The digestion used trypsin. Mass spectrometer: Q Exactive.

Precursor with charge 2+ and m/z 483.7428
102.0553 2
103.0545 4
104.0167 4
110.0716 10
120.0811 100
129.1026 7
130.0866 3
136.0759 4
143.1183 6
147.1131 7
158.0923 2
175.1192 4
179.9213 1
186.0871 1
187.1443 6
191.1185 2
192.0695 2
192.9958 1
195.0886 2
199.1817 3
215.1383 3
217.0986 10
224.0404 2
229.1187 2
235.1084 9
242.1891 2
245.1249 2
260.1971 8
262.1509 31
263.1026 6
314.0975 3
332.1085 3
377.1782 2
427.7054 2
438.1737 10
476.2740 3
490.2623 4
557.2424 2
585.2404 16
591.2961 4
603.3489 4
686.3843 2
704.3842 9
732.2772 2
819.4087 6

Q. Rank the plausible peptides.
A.
1) FDLDSELK: high, 99%

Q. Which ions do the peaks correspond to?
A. y1+ = 147.1131, y2+ = 260.1971, y4+ = 476.2740, y5+ = 591.2961, y6+ = 704.3842, y7+ = 819.4087, b2+ = 263.1026, y1-H2O+ = 129.1026, y1-NH3+ = 130.0866, a2+ = 235.1084, internal-DL = 229.1187, internal-DSE-H2O = 314.0975, internal-DSE = 332.1085, immonium E = 102.0553, immonium F = 120.0811